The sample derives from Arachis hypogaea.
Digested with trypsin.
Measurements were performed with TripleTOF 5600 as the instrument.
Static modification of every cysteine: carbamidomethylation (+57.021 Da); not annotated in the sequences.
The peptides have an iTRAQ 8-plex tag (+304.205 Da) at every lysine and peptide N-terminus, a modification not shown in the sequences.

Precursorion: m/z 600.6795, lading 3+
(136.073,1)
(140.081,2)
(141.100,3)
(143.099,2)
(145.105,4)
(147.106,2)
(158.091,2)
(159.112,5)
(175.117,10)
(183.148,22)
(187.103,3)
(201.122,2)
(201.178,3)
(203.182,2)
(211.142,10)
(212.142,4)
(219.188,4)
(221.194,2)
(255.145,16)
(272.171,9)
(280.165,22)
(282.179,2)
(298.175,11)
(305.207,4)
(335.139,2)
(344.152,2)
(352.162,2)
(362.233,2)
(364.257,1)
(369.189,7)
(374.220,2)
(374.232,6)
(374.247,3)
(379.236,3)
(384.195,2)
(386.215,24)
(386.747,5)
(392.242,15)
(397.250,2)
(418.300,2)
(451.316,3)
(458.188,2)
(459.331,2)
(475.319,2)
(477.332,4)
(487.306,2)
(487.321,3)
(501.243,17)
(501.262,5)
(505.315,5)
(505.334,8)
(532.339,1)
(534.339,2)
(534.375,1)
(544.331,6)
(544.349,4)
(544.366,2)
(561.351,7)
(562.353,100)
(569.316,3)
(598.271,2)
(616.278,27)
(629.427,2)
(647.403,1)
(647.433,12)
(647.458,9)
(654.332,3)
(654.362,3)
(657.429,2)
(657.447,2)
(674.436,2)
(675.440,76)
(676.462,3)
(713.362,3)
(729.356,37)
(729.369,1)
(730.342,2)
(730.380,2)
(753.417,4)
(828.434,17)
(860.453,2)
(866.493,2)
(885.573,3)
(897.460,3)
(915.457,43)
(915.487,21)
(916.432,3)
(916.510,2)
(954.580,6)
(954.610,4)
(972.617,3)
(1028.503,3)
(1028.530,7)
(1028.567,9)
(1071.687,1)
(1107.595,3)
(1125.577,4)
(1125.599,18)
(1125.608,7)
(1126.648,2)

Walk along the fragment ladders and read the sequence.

Charge 3+ and m/z 600.6795 put the neutral mass of the precursor at 1799.017 Da.

y ladder from the C-terminus, baseline water + proton = 19.018:
y1 175.117: +156.099 = R
y2 272.171: +97.054 = P
y3 386.215: +114.044 = N
y4 501.243: +115.028 = D
y5 616.278: +115.035 = D
y6 729.356: +113.078 = L/I
y7 828.434: +99.078 = V
y8 915.457: +87.023 = S
y9 1028.530: +113.073 = L/I
y10 1125.599: +97.069 = P
Intact peptide (MH+) less the final y ion: 674.42 = an unread stretch

The b series goes from the N-terminus, and its starting value is a proton (1.007):
b1 392.242: +391.235 = S with the terminal +304.21
b2 505.334: +113.092 = L/I
b3 562.353: +57.019 = G
b4 675.440: +113.087 = L/I
b6 885.573: +210.133 = a mass that would fit L/I + P
b7 972.617: +87.044 = S
b8 1071.687: +99.070 = V

Assigned peptide SLGIPLSVLDDNPR, theoretical mass 1799.010 Da. Caveat: nothing in these steps tells L from I.

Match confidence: confident
Peak identities: 562.353 b3, 675.440 b4, 915.457 y8, 729.356 y6, 616.278 y5, 386.215 y3, 280.165 int PLS-H2O, 1125.599 y10, 501.243 y4, 828.434 y7, 255.145 y2-NH3, 392.242 b1, 298.175 int PLS, 175.117 y1, 272.171 y2, 505.334 b2, 369.189 y3-NH3, 1028.530 y9, 954.580 b7-H2O, 544.331 b3-H2O, 477.332 a2, 487.321 b2-H2O, 885.573 b6, 897.460 y8-H2O, 1107.595 y10-H2O, 972.617 b7, 201.122 int LS, 657.429 b4-H2O, 158.091 y1-NH3, 458.188 int LDDN, 1071.687 b8